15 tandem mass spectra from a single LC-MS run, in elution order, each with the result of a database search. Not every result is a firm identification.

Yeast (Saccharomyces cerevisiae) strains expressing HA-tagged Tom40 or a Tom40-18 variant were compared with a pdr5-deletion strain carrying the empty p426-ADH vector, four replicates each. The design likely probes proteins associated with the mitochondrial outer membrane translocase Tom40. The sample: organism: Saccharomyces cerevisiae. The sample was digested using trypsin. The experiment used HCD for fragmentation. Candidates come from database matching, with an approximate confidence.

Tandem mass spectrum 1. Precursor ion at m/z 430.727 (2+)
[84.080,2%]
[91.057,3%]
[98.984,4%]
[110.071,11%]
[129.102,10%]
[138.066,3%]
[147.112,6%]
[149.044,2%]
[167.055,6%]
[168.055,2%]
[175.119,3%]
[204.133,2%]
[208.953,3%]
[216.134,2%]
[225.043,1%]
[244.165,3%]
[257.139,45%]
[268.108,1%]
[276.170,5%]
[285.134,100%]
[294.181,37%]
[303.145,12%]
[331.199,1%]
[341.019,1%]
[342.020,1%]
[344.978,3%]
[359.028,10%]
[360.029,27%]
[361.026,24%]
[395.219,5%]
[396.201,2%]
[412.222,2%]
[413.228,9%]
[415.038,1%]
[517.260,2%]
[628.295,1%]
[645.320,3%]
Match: SKQDASPK
Certainty: likely
Annotated peaks: 84.080 -> immonium K-NH3; 129.102 -> y1-H2O+; 147.112 -> y1+; 216.134 -> b2+; 244.165 -> y2+; 331.199 -> y3+; 517.260 -> y5+; 628.295 -> y6-NH3+; 645.320 -> y6+

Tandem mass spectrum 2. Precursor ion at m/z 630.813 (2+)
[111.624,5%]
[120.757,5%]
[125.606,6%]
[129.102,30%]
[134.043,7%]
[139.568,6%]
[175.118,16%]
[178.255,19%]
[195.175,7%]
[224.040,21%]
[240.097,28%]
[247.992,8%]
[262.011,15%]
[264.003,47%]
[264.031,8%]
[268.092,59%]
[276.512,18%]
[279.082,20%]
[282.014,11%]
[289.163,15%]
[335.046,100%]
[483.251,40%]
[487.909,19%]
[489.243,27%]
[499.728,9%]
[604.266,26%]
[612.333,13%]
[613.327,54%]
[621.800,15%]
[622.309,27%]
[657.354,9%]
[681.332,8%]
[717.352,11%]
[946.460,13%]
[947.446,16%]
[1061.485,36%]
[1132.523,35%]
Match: KANTEIN(deam)AENR
Certainty: confident
Chemical formula: C50H85N17O21 | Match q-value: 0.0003
Annotated peaks: 175.118 -> y1+; 289.163 -> y2+; 489.243 -> y4+; 604.266 -> y5+; 621.800 -> parent-H2O++; 622.309 -> parent-NH3++; 657.354 -> b6+; 717.352 -> y6+; 947.446 -> y8+; 1061.485 -> y9+; 1132.523 -> y10+

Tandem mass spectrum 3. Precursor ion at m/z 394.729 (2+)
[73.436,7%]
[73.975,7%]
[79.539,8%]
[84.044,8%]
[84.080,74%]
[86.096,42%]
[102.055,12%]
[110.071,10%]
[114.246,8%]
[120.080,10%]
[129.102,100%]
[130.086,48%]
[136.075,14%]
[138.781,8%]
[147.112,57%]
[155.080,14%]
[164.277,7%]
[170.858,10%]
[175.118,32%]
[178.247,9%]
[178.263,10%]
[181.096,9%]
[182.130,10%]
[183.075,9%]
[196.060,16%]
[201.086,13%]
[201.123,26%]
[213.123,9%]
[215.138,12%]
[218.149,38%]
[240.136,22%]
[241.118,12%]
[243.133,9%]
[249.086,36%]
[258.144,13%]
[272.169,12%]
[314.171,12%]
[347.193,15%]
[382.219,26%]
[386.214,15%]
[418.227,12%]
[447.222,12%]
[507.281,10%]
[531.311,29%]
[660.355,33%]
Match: KEIAEAK
Certainty: confident
Chemical formula: C34H61N9O12 | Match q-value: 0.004 | Termini: one end was not made by the enzyme
Annotated peaks: 84.044 -> immonium E-H2O; 84.080 -> immonium K-NH3; 86.096 -> immonium L/I; 102.055 -> immonium E; 129.102 -> y1-H2O+; 130.086 -> y1-NH3+; 147.112 -> y1+; 183.075 -> int. AE-H2O; 201.086 -> int. AE; 201.123 -> y2-NH3+; 213.123 -> b4-NH3++; 215.138 -> int. EI-CO; 218.149 -> y2+; 240.136 -> b2-H2O+; 241.118 -> b2-NH3+; 243.133 -> int. EI; 258.144 -> b2+; 314.171 -> int. EIA; 347.193 -> y3+; 386.214 -> parent-NH3++; 418.227 -> y4+; 531.311 -> y5+; 660.355 -> y6+

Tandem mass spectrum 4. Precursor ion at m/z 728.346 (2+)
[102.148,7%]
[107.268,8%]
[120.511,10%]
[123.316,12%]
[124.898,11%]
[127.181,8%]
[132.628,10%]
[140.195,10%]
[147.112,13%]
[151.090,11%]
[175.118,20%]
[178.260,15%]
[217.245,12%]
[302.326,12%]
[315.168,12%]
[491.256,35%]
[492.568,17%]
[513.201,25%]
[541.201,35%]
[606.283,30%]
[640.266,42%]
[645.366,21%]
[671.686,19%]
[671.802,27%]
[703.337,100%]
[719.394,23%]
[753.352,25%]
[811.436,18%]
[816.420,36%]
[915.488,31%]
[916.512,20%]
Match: SNDSHVLPN(deam)GGTTR
Certainty: probable
Chemical formula: C58H94N20O24 | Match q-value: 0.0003
Annotated peaks: 175.118 -> y1+; 491.256 -> y5+; 513.201 -> a5+; 541.201 -> b5+; 606.283 -> y6+; 640.266 -> b6+; 703.337 -> y7+; 753.352 -> b7+; 816.420 -> y8+; 915.488 -> y9+

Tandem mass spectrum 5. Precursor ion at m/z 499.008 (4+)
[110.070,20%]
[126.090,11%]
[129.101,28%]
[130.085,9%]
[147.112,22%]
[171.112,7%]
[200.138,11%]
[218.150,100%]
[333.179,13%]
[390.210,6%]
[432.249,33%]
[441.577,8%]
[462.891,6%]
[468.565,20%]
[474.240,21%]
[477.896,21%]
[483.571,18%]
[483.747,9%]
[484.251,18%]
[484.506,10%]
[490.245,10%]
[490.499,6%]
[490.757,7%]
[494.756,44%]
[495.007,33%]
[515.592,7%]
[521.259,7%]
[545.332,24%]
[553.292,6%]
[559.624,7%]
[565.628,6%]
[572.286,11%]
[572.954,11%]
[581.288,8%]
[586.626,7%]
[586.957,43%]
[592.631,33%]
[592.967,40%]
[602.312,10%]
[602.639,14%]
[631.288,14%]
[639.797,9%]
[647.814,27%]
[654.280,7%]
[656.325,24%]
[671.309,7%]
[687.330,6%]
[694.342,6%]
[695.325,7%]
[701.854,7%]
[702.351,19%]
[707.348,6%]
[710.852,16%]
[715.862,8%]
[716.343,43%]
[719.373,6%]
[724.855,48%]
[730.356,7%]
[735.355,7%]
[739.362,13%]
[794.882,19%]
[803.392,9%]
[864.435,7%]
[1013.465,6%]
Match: (ac)-KQEQDQIRNEHIVDAK
Certainty: probable
Chemical formula: C83H137N27O30 | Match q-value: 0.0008
Annotated peaks: 110.070 -> immonium H; 129.101 -> y1-H2O+; 130.085 -> y1-NH3+; 147.112 -> y1+; 171.112 -> b1+; 200.138 -> y2-H2O+; 218.150 -> y2+; 333.179 -> y3+; 432.249 -> y4+; 441.577 -> y11+++; 483.571 -> b11+++; 494.756 -> parent-NH3++++; 495.007 -> parent-NH3++++ 13C; 521.259 -> b12+++; 545.332 -> y5+; 565.628 -> y14+++; 592.631 -> b14+++; 592.967 -> b14+++ 13C; 647.814 -> b10-NH3++; 654.280 -> b5-NH3+; 656.325 -> b10++; 671.309 -> b5+; 710.852 -> y12-NH3++; 716.343 -> b11-NH3++; 719.373 -> y12++; 724.855 -> b11++

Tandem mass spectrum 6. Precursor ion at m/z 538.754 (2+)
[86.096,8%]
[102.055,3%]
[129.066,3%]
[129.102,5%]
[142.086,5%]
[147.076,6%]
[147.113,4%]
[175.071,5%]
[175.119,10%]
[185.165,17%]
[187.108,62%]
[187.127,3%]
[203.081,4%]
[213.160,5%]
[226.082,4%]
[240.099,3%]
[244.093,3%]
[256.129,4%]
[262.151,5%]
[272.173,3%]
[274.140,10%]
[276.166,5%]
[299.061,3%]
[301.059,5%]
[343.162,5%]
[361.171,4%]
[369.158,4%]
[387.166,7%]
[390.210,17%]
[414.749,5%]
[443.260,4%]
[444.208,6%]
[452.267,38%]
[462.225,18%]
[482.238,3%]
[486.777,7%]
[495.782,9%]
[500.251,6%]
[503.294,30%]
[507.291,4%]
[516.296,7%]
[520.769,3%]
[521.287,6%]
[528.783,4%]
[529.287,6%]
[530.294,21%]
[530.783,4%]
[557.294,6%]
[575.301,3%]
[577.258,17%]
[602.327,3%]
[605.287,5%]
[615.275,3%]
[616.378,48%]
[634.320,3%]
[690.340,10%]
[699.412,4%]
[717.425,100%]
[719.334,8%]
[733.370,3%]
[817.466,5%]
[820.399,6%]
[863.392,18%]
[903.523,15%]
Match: ENINDIDSR via the M+1 peak
Certainty: possible
Annotated peaks: 86.096 -> immonium L/I; 102.055 -> a1+; 175.119 -> y1+; 226.082 -> b2-H2O+; 244.093 -> b2+; 262.151 -> y2+; 605.287 -> y5+; 719.334 -> y6+

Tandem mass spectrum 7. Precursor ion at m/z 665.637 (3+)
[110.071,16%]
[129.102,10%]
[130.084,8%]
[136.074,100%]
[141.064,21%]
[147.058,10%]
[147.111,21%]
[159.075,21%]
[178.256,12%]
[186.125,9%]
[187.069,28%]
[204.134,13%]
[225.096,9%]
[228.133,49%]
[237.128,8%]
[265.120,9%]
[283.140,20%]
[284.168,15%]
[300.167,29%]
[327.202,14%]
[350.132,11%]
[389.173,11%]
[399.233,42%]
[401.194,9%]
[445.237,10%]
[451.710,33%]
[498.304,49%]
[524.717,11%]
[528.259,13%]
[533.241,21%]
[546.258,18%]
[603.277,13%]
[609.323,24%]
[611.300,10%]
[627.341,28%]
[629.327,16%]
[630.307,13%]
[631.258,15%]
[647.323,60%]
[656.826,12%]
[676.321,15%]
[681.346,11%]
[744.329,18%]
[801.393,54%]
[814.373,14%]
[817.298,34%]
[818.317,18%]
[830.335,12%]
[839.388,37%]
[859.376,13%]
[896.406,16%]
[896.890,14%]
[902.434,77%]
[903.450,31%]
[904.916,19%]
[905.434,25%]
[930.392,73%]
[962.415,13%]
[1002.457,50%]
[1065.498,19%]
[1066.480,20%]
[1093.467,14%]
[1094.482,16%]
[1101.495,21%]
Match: ADYESHNLYTC[+71.0371]EVVH[+15.9949]K
Certainty: possible
Annotated peaks: 110.071 -> immonium H; 129.102 -> y1-H2O+; 130.084 -> y1-NH3+; 136.074 -> immonium Y; 147.111 -> y1+; 159.075 -> a2+; 187.069 -> b2+; 225.096 -> int. SH; 228.133 -> int. NL; 283.140 -> y2-NH3+; 300.167 -> y2+; 350.132 -> b3+; 399.233 -> y3+; 401.194 -> y6++; 498.304 -> y4+; 609.323 -> y5-H2O+; 627.341 -> y5+; 801.393 -> y6+; 814.373 -> y13-H2O++; 817.298 -> b7+; 896.406 -> y14-NH3++; 902.434 -> y7+; 904.916 -> y14++; 930.392 -> b8+; 962.415 -> y15++; 1065.498 -> y8+; 1093.467 -> b9+

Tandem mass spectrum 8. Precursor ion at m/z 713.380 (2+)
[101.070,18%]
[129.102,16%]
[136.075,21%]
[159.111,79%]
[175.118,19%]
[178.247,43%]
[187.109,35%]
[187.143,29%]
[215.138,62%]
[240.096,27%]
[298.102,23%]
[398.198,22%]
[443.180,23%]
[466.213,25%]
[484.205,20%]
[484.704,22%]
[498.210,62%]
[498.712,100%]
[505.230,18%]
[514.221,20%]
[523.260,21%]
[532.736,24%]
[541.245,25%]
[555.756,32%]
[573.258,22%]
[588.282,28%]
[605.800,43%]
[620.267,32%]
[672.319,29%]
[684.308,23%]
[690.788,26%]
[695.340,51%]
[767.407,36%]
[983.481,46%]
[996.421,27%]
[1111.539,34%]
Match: TLVQSEHNILDR via the M+1 peak
Certainty: confident
Chemical formula: C60H101N19O21 | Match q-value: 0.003
Annotated peaks: 101.070 -> immonium Q; 175.118 -> y1+; 187.143 -> a2+; 215.138 -> b2+; 398.198 -> b7++; 605.800 -> y10++; 767.407 -> y6+; 983.481 -> y8+; 1111.539 -> y9+

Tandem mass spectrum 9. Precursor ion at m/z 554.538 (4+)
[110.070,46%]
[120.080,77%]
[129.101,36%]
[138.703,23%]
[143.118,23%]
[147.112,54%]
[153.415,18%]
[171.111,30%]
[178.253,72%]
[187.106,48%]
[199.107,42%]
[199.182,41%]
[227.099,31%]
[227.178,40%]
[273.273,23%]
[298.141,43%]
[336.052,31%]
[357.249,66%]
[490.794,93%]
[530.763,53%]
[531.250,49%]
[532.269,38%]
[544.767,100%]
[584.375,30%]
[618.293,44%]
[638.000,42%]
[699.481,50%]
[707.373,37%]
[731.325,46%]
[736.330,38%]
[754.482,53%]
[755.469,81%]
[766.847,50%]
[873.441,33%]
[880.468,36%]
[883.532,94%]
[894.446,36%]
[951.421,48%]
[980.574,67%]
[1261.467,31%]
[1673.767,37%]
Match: PSHHYEISHFPEAVNIPIK
Certainty: probable
Chemical formula: C103H151N27O28 | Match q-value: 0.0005
Annotated peaks: 110.070 -> immonium H; 120.080 -> immonium F; 129.101 -> y1-H2O+; 147.112 -> y1+; 298.141 -> int. PEA; 357.249 -> y3+; 490.794 -> y9++; 584.375 -> y5+; 618.293 -> b10++; 731.325 -> b12++; 754.482 -> y7+; 766.847 -> b13++; 883.532 -> y8+; 951.421 -> b8+; 980.574 -> y9+

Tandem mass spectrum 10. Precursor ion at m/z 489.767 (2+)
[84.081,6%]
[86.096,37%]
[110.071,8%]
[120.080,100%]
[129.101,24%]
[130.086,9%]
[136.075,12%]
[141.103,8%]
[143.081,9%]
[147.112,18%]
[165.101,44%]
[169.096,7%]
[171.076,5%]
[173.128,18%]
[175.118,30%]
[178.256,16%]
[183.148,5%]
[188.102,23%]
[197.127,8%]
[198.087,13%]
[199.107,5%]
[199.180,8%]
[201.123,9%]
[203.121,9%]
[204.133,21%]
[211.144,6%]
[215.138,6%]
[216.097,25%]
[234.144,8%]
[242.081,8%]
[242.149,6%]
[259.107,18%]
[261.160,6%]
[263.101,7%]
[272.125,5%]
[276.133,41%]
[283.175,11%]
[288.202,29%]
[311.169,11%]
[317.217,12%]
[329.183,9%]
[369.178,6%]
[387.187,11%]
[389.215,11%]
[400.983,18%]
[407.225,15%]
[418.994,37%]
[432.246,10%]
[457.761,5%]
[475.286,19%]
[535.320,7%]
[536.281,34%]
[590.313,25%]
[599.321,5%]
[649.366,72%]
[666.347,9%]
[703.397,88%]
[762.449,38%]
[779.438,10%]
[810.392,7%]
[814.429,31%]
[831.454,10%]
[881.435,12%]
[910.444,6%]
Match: FQLDSALGK
Certainty: confident
Chemical formula: C44H71N11O14 | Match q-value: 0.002 | Termini: one end was not made by the enzyme
Annotated peaks: 84.081 -> immonium K-NH3; 86.096 -> immonium L/I; 120.080 -> immonium F; 129.101 -> y1-H2O+; 130.086 -> y1-NH3+; 147.112 -> y1+; 204.133 -> y2+; 242.149 -> int. ALG; 259.107 -> b2-NH3+; 276.133 -> b2+; 317.217 -> y3+; 329.183 -> int. SALG; 387.187 -> int. LDSA; 389.215 -> b3+; 407.225 -> y8-H2O++; 475.286 -> y5+; 590.313 -> y6+; 703.397 -> y7+; 814.429 -> y8-NH3+; 831.454 -> y8+

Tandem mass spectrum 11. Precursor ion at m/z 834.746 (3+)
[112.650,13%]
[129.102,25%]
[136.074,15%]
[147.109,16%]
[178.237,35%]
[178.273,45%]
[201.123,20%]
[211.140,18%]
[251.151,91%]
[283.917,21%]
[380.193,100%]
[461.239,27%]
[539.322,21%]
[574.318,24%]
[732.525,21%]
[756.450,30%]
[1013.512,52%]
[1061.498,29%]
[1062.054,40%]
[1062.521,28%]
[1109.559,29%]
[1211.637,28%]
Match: LHEPLYEKDTFDPNEVLAENK via the M+1 peak
Certainty: probable
Chemical formula: C112H169N27O38 | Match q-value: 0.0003
Annotated peaks: 129.102 -> y1-H2O+; 136.074 -> immonium Y; 251.151 -> b2+; 380.193 -> b3+; 461.239 -> y4+; 574.318 -> y5+; 1013.512 -> y9+

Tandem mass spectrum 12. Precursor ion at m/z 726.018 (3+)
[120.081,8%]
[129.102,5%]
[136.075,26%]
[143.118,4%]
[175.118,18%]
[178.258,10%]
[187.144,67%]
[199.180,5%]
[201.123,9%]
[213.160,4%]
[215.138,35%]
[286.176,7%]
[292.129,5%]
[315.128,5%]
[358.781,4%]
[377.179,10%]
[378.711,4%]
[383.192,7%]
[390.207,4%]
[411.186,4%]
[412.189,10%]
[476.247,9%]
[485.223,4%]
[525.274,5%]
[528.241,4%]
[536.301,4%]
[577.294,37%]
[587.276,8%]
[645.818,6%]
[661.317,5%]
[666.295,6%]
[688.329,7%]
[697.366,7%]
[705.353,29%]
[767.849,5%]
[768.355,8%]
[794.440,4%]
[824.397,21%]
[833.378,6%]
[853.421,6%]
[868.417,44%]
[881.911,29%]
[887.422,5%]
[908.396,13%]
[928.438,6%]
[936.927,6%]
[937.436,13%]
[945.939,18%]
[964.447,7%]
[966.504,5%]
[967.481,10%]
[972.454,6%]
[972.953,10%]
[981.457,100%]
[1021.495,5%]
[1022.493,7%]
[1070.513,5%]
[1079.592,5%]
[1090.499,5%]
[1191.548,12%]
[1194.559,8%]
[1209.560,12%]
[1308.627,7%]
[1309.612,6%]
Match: TLAQDLEDLSTVYQTVSDR with a sodium ion in place of a proton (+21.982 Da) (unlocalised)
Certainty: probable
Annotated peaks: 136.075 -> immonium Y; 175.118 -> y1+; 187.144 -> a2+; 201.123 -> int. LS; 215.138 -> b2+; 286.176 -> b3+; 292.129 -> int. YQ; 315.128 -> int. AQD; 377.179 -> y3+; 476.247 -> y4+; 577.294 -> y5+; 688.329 -> y6-NH3+; 705.353 -> y6+; 767.849 -> y13++; 768.355 -> y13++ 13C; 824.397 -> y14++; 868.417 -> y7+; 881.911 -> y15++; 908.396 -> b8+; 936.927 -> y16-H2O++; 937.436 -> y16-NH3++; 945.939 -> y16++; 967.481 -> y8+; 972.454 -> y17-H2O++; 972.953 -> y17-NH3++; 981.457 -> y17++; 1090.499 -> b10-H2O+; 1191.548 -> b11-H2O+; 1209.560 -> b11+; 1308.627 -> b12+

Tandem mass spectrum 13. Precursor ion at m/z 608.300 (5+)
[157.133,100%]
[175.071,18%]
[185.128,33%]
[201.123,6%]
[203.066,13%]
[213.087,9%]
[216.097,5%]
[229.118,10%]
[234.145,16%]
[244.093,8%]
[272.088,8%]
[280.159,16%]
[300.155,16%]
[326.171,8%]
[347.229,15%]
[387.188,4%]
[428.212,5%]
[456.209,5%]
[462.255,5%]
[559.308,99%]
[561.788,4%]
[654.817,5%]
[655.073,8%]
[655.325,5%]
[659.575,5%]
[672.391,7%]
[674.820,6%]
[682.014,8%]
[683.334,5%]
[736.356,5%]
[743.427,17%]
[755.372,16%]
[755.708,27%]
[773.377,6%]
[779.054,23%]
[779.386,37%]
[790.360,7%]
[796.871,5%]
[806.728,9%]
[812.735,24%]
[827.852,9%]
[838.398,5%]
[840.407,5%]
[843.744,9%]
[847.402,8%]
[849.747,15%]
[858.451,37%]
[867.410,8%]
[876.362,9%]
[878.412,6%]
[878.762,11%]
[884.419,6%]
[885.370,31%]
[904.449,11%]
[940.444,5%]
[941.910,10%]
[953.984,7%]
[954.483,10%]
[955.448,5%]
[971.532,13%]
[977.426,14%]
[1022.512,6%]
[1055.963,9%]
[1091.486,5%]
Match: AIDSSQTAGYHVDLTIQDLLDAIPDISK plus a calcium ion in place of two protons (+37.947 Da), site not determined
Certainty: probable
Annotated peaks: 157.133 -> a2+; 175.071 -> int. SS; 185.128 -> b2+; 201.123 -> int. IS; 203.066 -> int. DS; 213.087 -> int. PD; 216.097 -> int. SQ; 229.118 -> int. ID; 234.145 -> y2+; 280.159 -> y5++; 300.155 -> b3+; 326.171 -> int. IPD; 347.229 -> y3+; 387.188 -> b4+; 456.209 -> b5-H2O+; 462.255 -> y4+; 559.308 -> y5+; 672.391 -> y6+; 674.820 -> y12-NH3++; 682.014 -> y18+++; 683.334 -> y12++; 736.356 -> y19+++; 743.427 -> y7+; 755.372 -> y20+++; 755.708 -> y20+++ 13C; 779.054 -> y21+++; 779.386 -> y21+++ 13C; 812.735 -> y22+++; 858.451 -> y8+; 884.419 -> y24+++; 904.449 -> y16++; 953.984 -> y17++; 954.483 -> y17++ 13C; 971.532 -> y9+; 977.426 -> b18++; 1022.512 -> y18++

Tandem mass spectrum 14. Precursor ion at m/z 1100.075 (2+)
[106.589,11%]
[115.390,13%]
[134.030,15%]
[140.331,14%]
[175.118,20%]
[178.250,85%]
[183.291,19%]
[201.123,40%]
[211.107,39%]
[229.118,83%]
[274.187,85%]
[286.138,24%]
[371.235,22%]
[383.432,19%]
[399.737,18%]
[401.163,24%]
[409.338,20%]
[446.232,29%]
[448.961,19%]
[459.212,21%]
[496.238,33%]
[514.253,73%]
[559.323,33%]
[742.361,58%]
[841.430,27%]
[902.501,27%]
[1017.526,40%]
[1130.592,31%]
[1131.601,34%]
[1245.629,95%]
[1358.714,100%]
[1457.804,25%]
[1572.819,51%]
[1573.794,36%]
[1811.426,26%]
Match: (ac)-SVIDGLDVLDLDETILGDVR
Certainty: probable
Chemical formula: C95H159N23O36 | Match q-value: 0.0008
Annotated peaks: 175.118 -> y1+; 201.123 -> a2+; 211.107 -> b2-H2O+; 229.118 -> b2+; 274.187 -> y2+; 286.138 -> int. IDG; 401.163 -> int. DGLD; 446.232 -> y4+; 496.238 -> b5-H2O+; 514.253 -> b5+; 559.323 -> y5+; 742.361 -> b7+; 841.430 -> b8+; 902.501 -> y8+; 1017.526 -> y9+; 1130.592 -> y10+; 1131.601 -> y10+ 13C; 1245.629 -> y11+; 1358.714 -> y12+; 1457.804 -> y13+; 1572.819 -> y14+

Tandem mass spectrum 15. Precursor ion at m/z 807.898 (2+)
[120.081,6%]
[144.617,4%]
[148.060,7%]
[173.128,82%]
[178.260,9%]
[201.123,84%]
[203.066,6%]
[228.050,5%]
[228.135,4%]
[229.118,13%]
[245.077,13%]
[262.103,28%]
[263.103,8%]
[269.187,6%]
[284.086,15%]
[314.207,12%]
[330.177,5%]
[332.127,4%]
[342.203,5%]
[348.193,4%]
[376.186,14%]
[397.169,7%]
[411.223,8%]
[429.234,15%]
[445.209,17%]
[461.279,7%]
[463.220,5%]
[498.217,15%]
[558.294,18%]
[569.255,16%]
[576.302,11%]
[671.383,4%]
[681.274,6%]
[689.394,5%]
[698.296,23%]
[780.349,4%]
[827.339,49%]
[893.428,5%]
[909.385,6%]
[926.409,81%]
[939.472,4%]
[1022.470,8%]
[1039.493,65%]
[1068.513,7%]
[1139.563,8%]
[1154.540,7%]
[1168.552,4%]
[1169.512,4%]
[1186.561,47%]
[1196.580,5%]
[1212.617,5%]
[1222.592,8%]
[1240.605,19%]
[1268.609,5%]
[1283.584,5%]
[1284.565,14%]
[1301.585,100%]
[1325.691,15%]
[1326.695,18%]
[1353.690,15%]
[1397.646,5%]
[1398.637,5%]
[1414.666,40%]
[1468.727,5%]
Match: SLIDFLVEEATLNE with a sodium ion in place of a proton (+21.982 Da); the site is not settled
Certainty: probable
Annotated peaks: 120.081 -> immonium F; 148.060 -> y1+; 173.128 -> a2+; 201.123 -> b2+; 228.135 -> int. LN; 229.118 -> int. ID; 245.077 -> y2-NH3+; 262.103 -> y2+; 263.103 -> int. DF; 314.207 -> b3+; 342.203 -> int. LID; 376.186 -> int. IDF; 411.223 -> b4-H2O+; 429.234 -> b4+; 558.294 -> b5-H2O+; 576.302 -> b5+; 827.339 -> y7+; 909.385 -> y8-NH3+; 926.409 -> y8+; 939.472 -> b8+; 1022.470 -> y9-NH3+; 1039.493 -> y9+; 1068.513 -> b9+; 1139.563 -> b10+; 1168.552 -> y10-H2O+; 1186.561 -> y10+; 1212.617 -> a11+; 1222.592 -> b11-H2O+; 1240.605 -> b11+; 1283.584 -> y11-H2O+; 1284.565 -> y11-NH3+; 1301.585 -> y11+; 1325.691 -> a12+; 1326.695 -> a12+ 13C; 1353.690 -> b12+; 1397.646 -> y12-NH3+; 1398.637 -> y12-NH3+ 13C; 1414.666 -> y12+